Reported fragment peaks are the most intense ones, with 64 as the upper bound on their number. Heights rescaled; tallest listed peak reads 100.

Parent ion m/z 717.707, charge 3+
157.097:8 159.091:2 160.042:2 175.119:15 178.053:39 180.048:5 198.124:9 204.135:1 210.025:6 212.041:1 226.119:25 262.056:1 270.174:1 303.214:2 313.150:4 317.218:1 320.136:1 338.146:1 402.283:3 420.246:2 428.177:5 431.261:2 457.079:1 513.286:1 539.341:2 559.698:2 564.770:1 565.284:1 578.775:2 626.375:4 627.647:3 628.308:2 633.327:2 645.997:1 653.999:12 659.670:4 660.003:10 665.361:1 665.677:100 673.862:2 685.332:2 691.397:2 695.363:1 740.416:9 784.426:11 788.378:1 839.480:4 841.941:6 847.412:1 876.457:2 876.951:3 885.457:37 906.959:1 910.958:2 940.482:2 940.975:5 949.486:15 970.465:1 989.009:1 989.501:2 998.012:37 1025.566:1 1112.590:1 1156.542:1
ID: GVPQSDGERLSWVNSHVKR
Match probability: 0.99
Alternatives: none
Bonds covered: 15 of 18; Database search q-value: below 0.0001; Protein's organism: Leishmania tarentolae; Residues the ladder does not order: G1-V2, G7-E8, R9-L10
What each peak is: {"157.097": "b2", "159.091": "W immonium", "175.119": "y1", "198.124": "int(PQ-CO)", "226.119": "int(PQ)", "270.174": "y4++", "303.214": "y2", "313.150": "int(PQS)", "402.283": "y3", "420.246": "y7++", "428.177": "int(PQSD)", "513.286": "y8++", "539.341": "y4", "626.375": "y5", "633.327": "y16+++", "665.677": "y17+++", "691.397": "y11++", "740.416": "y6", "784.426": "y13++", "839.480": "y7", "841.941": "y14++", "876.457": "y15-H2O++", "876.951": "y15-NH3++", "885.457": "y15++", "940.482": "y16-H2O++", "940.975": "y16-NH3++", "949.486": "y16++", "989.009": "b18++", "989.501": "y17-NH3++", "998.012": "y17++", "1025.566": "y8", "1112.590": "y9"}

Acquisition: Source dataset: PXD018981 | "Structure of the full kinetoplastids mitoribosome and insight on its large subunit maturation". Species in the dataset: Leishmania tarentolae and Trypanosoma cruzi cruzi. The sample was digested using trypsin. Fragmentation by HCD; spectra measured on Q Exactive.